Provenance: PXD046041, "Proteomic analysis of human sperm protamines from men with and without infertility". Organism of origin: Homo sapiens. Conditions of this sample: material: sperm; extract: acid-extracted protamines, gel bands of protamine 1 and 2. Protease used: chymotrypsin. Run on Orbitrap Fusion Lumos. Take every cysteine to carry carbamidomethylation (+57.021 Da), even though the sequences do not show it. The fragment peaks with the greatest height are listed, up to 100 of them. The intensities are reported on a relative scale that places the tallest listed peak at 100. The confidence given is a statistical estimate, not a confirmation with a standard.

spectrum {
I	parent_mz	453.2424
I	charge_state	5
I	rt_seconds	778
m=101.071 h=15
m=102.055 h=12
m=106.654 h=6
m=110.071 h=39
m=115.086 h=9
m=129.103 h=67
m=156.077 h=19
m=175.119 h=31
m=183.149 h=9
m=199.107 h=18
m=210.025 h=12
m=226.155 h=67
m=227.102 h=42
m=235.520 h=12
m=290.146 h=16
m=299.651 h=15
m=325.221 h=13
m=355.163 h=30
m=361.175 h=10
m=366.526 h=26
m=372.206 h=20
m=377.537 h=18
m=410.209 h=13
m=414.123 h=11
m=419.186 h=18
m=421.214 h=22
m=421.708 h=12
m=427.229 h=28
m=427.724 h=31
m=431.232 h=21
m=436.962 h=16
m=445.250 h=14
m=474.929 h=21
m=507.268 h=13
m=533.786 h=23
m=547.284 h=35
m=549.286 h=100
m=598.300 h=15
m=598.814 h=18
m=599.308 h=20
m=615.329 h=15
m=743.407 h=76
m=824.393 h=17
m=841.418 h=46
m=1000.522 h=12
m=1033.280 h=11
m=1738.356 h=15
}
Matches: {"KRDQSPEPKVPEQPVKEDR": "high, 99%"}
Modifications: none
Error: -0.3 ppm
Matched intensity: 68%
Bond coverage: 9 of 18
Source protein: A-kinase anchor protein 3 (AKAP3, O75969)
Location: 608-626
Specificity: one end was not made by the enzyme
Fragment ions: imm. Q at 101.071, imm. E at 102.055, y1 at 175.119, int PE-CO at 199.107, int PK at 226.155, int PE at 227.102, y2 at 290.146, b5-NH3(2+) at 299.651, int PKV at 325.221, int PEQ at 355.163, y9(3+) at 366.526, y6(2+) at 372.206, y3 at 419.186, b7(2+) at 421.214, y7-H2O(2+) at 427.229, y7-NH3(2+) at 427.724, b13(3+) at 507.268, b9(2+) at 533.786, y4 at 547.284, y9(2+) at 549.286, b5-NH3 at 598.300, y10(2+) at 598.814, b5 at 615.329, y6 at 743.407, b7-NH3 at 824.393, b7 at 841.418